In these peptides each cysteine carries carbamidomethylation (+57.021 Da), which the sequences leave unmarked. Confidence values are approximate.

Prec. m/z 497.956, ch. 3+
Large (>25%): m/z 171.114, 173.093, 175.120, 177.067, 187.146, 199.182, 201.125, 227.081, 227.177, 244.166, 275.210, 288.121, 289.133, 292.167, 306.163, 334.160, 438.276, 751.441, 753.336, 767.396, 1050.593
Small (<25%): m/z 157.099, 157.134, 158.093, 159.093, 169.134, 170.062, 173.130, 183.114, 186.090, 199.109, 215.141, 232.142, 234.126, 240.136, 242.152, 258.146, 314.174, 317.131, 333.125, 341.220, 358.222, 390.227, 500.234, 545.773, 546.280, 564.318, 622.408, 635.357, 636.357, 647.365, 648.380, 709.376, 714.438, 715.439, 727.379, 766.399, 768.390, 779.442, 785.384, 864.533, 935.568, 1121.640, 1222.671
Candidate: LGVTADAIEAIYKK
Chance of being right: 99%
Modifications: none
Molecular formula: C68H114N16O21
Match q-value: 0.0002
Protein: Large ribosomal subunit protein uL18 (RpL5, O76190)
Location: 229-242
Neutral mass: 1490.846 Da
Stretches of unproven order: L1-G2, A10-I11
Fragment assignments:
b2 171.114
y2 275.210
y3 438.276
y5 622.408
y6 751.441
y7 864.533
y8 935.568
y9 1050.593
y10 1121.640
y11 1222.671

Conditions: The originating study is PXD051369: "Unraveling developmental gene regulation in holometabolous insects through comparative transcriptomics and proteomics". The sample was sourced from Bombyx mori. Recorded for this sample: material: whole animal; time: egg, freshly laid (white); stage: egg. The proteins were cleaved with trypsin. Mass spectrometer: Orbitrap Exploris 480. Fragmentation method: HCD.